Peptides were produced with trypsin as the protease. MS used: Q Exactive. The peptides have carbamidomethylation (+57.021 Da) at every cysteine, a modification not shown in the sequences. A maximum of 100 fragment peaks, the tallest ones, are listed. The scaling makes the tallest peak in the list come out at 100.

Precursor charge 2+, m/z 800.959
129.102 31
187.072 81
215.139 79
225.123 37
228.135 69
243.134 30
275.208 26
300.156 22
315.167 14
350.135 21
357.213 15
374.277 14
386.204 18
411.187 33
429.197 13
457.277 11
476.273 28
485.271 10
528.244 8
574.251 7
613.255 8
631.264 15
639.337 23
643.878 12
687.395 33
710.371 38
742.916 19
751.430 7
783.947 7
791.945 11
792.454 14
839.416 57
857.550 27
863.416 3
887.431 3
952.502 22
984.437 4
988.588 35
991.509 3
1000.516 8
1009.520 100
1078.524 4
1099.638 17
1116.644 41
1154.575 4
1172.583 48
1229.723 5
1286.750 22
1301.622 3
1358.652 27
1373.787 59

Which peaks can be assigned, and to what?
y2: 275.208
y3: 374.277
y7: 857.550
y8: 988.588
y9: 1116.644
y10: 1229.723
y11: 1286.750
y11++: 643.878
y12: 1373.787
y12++: 687.395
y13++: 751.430
b2: 228.135
b3: 315.167
b5: 485.271
y1-H2O: 129.102
y13-NH3++: 742.916
a5: 457.277
internal QSGI: 386.204

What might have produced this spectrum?
VQSGIQMLQEIVKK
Match confidence: 0.99